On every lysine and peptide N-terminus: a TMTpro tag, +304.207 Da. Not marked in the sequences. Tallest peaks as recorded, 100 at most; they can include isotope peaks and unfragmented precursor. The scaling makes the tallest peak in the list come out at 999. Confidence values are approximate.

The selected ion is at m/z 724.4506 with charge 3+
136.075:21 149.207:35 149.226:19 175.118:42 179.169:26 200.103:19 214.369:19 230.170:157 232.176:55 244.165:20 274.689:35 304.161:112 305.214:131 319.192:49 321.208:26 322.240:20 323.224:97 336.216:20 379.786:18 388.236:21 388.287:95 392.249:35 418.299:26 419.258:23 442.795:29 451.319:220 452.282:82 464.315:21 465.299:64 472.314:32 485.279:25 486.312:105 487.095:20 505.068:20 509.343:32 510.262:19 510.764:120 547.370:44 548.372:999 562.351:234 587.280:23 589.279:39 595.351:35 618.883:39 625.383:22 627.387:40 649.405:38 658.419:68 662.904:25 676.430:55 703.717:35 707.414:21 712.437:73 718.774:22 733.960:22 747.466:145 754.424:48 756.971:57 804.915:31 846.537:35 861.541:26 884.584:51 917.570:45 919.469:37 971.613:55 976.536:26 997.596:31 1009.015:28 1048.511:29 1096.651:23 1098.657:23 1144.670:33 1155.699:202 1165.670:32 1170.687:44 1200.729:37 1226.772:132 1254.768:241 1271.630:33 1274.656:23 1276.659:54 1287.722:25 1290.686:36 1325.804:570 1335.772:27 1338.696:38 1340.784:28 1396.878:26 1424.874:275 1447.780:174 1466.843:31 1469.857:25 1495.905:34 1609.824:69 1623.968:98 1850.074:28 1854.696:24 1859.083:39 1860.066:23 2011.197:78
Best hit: FKSPSVAVAQPK 99%
PTMs: only the fixed ones
Molecular formula: C82[13C]21H170N18[15N]6O25
Calculated monoisotopic mass: 2170.3296 Da
Explained intensity: 54%
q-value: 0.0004
Protein: Electrogenic aspartate/glutamate antiporter SLC25A12, mitochondrial (Slc25a12, Q8BH59)
Protein's organism: Mus musculus
Order not shown by the fragments: P4-S5
Labelled peaks:
- y1 +K, 451.32
- y2 +P, 548.37
- y2^2, 274.69
- y3 +Q, 676.43
- y4 +A, 747.47
- y5 +V, 846.54
- y6 +A, 917.57
- y9 +PSV, 1200.73
- b1 +F, 452.28
- b2 +K, 884.58
- b2^2, 442.80
- b3 +S, 971.61
- b3^2, 486.31
- b5 +PS, 1155.70
- b6 +V, 1254.77
- b7 +A, 1325.80
- b8 +V, 1424.87
- b9 +A, 1495.91
- b10 +Q, 1623.97
- y3-H2O, 658.42
- b6-H2O^2, 618.88
- a6, 1226.77
- a8, 1396.88
- p-NH3^3, 718.77
- internal-AQ, 200.10
- intact tag, 305.21

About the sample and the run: Taxon: Mus musculus. Sample conditions: strain: C57BL/6J; genotype: wild type; mixed in run: ages 6, 15, 24 and 30 months. The proteins were cleaved with trypsin. The spectra were recorded on Orbitrap Fusion Lumos.